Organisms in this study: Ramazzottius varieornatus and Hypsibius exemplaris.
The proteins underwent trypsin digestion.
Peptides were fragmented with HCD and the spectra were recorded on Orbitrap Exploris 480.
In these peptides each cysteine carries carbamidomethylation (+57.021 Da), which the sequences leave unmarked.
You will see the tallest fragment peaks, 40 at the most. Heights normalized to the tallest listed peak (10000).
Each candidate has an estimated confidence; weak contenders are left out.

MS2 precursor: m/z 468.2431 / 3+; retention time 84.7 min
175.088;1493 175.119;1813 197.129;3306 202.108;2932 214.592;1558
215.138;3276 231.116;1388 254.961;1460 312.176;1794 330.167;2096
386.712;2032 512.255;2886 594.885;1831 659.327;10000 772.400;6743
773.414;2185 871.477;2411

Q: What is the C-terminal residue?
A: R, arginine.

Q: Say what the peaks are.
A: 175.119 -> y1 | 215.138 -> a2 | 231.116 -> MV internal | 312.176 -> y2 | 330.167 -> b3 | 386.712 -> y6 2+ | 512.255 -> y4 | 659.327 -> y5 | 772.400 -> y6 | 871.477 -> y7

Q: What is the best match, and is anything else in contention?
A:
1) ELSAMVIFAEHR, probability 99%